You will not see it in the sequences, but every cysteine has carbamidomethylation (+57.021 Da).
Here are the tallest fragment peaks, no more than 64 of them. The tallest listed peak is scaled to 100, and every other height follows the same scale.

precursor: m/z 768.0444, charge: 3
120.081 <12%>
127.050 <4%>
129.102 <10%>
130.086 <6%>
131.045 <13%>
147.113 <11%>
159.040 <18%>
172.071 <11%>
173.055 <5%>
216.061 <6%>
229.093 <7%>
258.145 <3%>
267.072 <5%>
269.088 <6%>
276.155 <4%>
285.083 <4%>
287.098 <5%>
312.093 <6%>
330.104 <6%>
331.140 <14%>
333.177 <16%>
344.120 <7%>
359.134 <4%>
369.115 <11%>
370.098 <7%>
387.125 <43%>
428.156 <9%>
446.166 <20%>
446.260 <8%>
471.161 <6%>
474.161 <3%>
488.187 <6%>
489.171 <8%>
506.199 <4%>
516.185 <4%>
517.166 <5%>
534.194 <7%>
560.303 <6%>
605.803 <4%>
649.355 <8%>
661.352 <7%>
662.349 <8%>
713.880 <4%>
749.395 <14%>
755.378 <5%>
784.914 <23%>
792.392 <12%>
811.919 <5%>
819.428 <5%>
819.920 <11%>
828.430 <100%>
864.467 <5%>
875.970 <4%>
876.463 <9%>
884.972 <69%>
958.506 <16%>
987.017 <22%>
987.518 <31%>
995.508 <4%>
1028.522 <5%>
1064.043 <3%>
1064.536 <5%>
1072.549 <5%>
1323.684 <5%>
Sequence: [Carbamyl]-DGNGFISAAELRHVMTNLGEK
ID confidence: very likely
Modified residues: carbamylation on the N-terminus
Formula: C97H156N30O33S
Calculated monoisotopic mass: 2301.1172 Da
Precursor mass error: -2.5 ppm
Matched intensity: 81%
Bonds covered: 18 of 20
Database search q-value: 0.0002
Species: Trichoplusia ni
Measured neutral mass: 2301.111 Da
Order not shown by the fragments: L11-R12, H13-V14
Peak assignments: {"y1": 147.113, "y2": 276.155, "y3": 333.177, "y4": 446.260, "y5": 560.303, "y6": 661.352, "y7": 792.392, "y9": 1028.522, "y11 2+": 649.355, "y12 2+": 713.880, "y13 2+": 749.395, "y14 2+": 784.914, "y15 2+": 828.430, "y16 2+": 884.972, "y17 2+": 958.506, "y18 2+": 987.017, "y20 2+": 1072.549, "b1": 159.040, "b2": 216.061, "b3": 330.104, "b4": 387.125, "b5": 534.194, "y1-H2O": 129.102, "y1-NH3": 130.086, "y2-H2O": 258.145, "y15-H2O 2+": 819.428, "y15-NH3 2+": 819.920, "y16-H2O 2+": 875.970, "y16-NH3 2+": 876.463, "y20-NH3 2+": 1064.043, "b3-H2O": 312.093, "b4-H2O": 369.115, "b4-NH3": 370.098, "b5-H2O": 516.185, "b5-NH3": 517.166, "a1": 131.045, "a4": 359.134, "a5": 506.199, "int(GN)": 172.071, "int(GNG)": 229.093, "immonium F": 120.081, "y18 2+ isotope": 987.518, "y20-NH3 2+ isotope": 1064.536}

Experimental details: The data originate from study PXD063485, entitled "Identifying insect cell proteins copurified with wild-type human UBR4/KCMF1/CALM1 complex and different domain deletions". Sampled organism(s): Trichoplusia ni. Conditions of this sample: strain: High Five cells; material: purified recombinant human UBR4/KCMF1/CALM1 complex with copurified insect proteins; extract: HisTrap affinity and size-exclusion purification. Protein digestion was performed with trypsin. MS instrument: Orbitrap Exploris 480 | fragmentation: HCD.